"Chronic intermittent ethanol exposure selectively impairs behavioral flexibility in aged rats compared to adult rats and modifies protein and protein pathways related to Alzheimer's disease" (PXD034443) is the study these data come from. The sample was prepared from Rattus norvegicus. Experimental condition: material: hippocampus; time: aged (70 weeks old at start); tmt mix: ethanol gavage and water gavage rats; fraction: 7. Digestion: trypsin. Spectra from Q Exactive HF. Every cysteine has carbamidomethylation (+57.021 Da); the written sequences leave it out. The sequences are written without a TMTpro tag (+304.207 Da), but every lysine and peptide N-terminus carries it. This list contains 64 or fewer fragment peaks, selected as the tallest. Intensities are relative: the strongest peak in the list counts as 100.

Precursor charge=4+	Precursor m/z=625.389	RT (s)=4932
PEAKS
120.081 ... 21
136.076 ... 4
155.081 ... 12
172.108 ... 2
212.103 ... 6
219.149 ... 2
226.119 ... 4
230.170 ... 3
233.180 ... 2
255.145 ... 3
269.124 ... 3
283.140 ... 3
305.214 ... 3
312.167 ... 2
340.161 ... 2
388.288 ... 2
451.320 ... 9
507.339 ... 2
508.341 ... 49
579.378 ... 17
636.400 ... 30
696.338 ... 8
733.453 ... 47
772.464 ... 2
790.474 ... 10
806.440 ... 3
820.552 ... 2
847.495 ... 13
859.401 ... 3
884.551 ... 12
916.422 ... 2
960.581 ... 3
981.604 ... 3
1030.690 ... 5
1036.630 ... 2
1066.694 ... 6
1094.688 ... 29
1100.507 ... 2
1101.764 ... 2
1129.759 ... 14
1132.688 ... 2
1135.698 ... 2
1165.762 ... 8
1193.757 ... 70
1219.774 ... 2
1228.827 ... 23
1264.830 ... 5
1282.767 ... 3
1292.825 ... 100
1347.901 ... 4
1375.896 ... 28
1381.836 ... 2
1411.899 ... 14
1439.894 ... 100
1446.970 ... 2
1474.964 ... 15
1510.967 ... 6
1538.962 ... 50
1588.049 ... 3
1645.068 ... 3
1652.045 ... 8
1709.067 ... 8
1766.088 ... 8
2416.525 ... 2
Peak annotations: {"b7": 1439.894, "b6": 1292.825, "b5": 1193.757, "b8": 1538.962, "y2": 508.341, "y5": 733.453, "y4": 636.400, "b4": 1094.688, "b7-CH4SO": 1375.896, "b6-CH4SO": 1228.827, "Imm-F": 120.081, "y3": 579.378, "b8-CH4SO": 1474.964, "a7": 1411.899, "b5-CH4SO": 1129.759, "y7": 847.495, "int GP": 155.081, "b2": 884.551, "y6": 790.474, "y1": 451.320, "a5": 1165.762, "b9": 1652.045, "b11": 1766.088, "b10": 1709.067, "a8": 1510.967, "int GGP": 212.103, "a4": 1066.694, "b4-CH4SO": 1030.690, "a6": 1264.830, "int PGA": 226.119, "y8": 960.581, "cleaved tag": 305.214, "b10-CH4SO": 1645.068, "int GGPG": 269.124, "b3": 981.604, "int GPGA": 283.140, "b9-CH4SO": 1588.049, "b2-CH4SO": 820.552}
ID: M(ox)KPLVVFVLGGPGAGK [high, 99%]
Chemical formula: C98[13C]21H199N21[15N]6O27S | Share of listed intensity explained: 92% | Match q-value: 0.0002 | Source protein: UMP-CMP kinase (Cmpk1, Q4KM73) | Organism: Rattus norvegicus | Stretches of unproven order: M1-K2